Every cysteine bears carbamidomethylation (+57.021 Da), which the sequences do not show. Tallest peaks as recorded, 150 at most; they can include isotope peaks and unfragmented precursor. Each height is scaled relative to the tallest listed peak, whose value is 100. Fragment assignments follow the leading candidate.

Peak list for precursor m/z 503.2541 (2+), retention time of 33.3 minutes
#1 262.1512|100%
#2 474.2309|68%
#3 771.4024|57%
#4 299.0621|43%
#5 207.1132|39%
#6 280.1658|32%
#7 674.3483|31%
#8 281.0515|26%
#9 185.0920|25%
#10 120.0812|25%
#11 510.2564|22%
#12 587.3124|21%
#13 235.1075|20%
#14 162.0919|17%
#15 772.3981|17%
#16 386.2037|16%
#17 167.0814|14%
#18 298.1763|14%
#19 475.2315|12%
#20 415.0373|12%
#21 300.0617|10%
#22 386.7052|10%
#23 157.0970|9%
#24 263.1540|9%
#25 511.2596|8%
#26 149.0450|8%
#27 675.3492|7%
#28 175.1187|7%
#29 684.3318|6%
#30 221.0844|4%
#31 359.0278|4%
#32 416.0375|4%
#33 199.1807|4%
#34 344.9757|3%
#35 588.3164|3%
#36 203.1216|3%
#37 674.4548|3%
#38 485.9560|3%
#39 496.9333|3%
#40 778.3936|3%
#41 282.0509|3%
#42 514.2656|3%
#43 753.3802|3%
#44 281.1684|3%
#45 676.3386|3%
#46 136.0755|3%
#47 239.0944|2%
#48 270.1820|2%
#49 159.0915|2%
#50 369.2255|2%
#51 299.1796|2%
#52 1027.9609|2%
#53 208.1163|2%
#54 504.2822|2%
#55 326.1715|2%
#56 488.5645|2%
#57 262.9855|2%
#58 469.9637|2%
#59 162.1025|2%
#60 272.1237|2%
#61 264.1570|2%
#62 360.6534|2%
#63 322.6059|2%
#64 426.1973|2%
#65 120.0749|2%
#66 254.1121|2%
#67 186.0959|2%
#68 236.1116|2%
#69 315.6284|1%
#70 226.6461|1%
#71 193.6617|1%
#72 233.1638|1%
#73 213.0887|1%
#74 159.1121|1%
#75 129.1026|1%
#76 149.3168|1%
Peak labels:
- 175.1187: y1
- 262.1512: y2
- 474.2309: y4
- 587.3124: y5
- 674.3483: y6
- 771.4024: y7
- 386.2037: y7++
- 235.1075: b2
- 514.2656: b5-H2O
- 207.1132: a2
- 157.0970: int SP-CO
- 167.0814: int SP-H2O
- 185.0920: int SP
- 213.0887: int PD
- 254.1121: int SPS-H2O
- 272.1237: int SPS
- 280.1658: int PSL-H2O
- 298.1763: int PSL
- 326.1715: int LPD
- 510.2564: int PSLPD
- 120.0812: Imm-F
- 186.0959: int SP iso1
- 208.1163: a2 iso1
- 236.1116: b2 iso1
- 263.1540: y2 iso1
- 264.1570: y2 iso2
- 281.1684: int PSL-H2O iso1
- 299.1796: int PSL iso1
- 386.7052: y7++ iso1
- 475.2315: y4 iso1
- 511.2596: int PSLPD iso1
- 588.3164: y5 iso1
- 675.3492: y6 iso1
Proposed peptide: FSPSLPDSR
Chance of being right: 0.99
Modifications: none; Monoisotopic mass: 1004.4927 Da; Precursor mass error: +0.9 ppm; Cleavages seen: 6 of 8; Measured neutral mass: 1004.494 Da; Order not shown by the fragments: F1-S2, P6-D7

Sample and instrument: This one is from Homo sapiens. Peptide fragmentation: HCD.